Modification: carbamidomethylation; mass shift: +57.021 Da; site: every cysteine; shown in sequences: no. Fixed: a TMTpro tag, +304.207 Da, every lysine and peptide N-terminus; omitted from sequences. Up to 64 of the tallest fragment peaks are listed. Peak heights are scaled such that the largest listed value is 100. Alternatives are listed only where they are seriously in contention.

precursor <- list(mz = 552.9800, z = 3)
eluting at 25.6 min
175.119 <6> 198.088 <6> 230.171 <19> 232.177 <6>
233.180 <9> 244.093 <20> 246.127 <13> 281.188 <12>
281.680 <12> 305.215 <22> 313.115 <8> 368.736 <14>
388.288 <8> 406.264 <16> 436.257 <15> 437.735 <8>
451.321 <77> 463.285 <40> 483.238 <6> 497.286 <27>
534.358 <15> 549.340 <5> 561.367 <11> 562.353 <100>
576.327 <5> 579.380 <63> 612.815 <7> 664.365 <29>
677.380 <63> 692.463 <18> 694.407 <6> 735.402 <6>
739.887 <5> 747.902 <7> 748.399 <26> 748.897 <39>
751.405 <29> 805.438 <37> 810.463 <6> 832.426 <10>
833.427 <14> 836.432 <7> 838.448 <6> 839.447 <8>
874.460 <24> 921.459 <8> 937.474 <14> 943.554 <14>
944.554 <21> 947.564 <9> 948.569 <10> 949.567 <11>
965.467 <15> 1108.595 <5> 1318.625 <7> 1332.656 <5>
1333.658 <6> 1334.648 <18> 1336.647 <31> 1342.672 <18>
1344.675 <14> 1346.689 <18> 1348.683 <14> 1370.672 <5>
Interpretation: TGVDQCIQK
ID confidence: confident, 99%
Mods: only the fixed ones; Elemental formula: C58[13C]14H123N15[15N]4O22S; Monoisotopic mass: 1655.9162 Da; Precursor mass error: +1.2 ppm; Matched intensity: 46%; Backbone bonds with an ion: 8 of 8; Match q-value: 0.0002; Protein match: Mediator of RNA polymerase II transcription subunit 28 (MED28, Q9H204); Residues: 75-83; Organism: Homo sapiens; Order not fixed by the main ion series: none
Ions assigned:
* 244.093 = internal-DQ
* 281.680 = y2-NH3++
* 305.215 = tag ion
* 406.264 = b1+
* 451.321 = y1+
* 463.285 = b2+
* 534.358 = a3+
* 561.367 = y2-H2O+
* 562.353 = b3+
* 579.380 = y2+
* 677.380 = b4+
* 692.463 = y3+
* 805.438 = b5+
* 937.474 = a6+
* 965.467 = b6+

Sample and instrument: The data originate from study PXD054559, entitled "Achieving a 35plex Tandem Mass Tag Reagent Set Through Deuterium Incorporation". The sample derives from Homo sapiens. Sample details: material: cells. Proteolysis: trypsin. The technique used to fragment the peptides was HCD.